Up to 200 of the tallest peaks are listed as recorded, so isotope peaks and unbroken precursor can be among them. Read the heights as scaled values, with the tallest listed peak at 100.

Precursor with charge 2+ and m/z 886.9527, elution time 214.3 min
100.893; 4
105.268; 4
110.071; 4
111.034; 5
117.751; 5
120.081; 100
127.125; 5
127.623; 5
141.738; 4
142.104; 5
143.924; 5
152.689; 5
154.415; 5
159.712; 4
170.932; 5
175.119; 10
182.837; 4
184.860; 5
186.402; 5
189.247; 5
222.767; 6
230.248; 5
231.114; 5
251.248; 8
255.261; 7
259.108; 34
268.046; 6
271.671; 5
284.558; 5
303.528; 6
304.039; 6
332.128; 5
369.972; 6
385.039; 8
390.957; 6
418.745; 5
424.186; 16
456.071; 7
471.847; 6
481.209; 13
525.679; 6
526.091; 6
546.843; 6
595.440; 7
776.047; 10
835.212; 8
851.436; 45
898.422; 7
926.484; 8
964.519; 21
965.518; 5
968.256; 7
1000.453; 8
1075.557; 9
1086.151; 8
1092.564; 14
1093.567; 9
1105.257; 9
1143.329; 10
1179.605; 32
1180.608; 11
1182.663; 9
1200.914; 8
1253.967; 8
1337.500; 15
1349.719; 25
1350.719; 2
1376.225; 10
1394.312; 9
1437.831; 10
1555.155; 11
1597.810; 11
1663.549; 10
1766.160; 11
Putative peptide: [+42.0106]-SFFGLSQLGYQNTIR
Reliability: high, 99%
Other possibilities: none
Formula: C81H121N21O24
Error: +0.9 ppm
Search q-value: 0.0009
Protein: Uncharacterized protein (MGAL_10B059427, A0A8B6BHI6)
Protein positions: 2-16
Measured neutral mass: 1771.891 Da
Order not shown by the fragments: S1-F3, S6-Q7, G9-I14
Fragment annotation:
ion	m/z
y(1)	175.119
y(7)	851.436
y(8)	964.519
y(10)	1179.605
y(12)	1349.719
b(3)	424.186
b(4)	481.209
y(9)-NH3	1075.557
b(2)-H2O	259.108
Imm-F	120.081
reporter ion	127.125
y(8) M+1	965.518
y(10) M+1	1180.608
y(12) M+1	1350.719

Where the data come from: The analysed material came from Mytilus galloprovincialis. Recorded for this sample: run type: fraction series; material: gills; mixed conditions: control, solvent control (acetone) and TDCPP 10 µg/L at 7 and 28 days; extract: high pH reversed-phase peptide fraction; fraction: fraction 7. The proteins had been digested by trypsin. Mass spectrometer: LTQ Orbitrap Elite.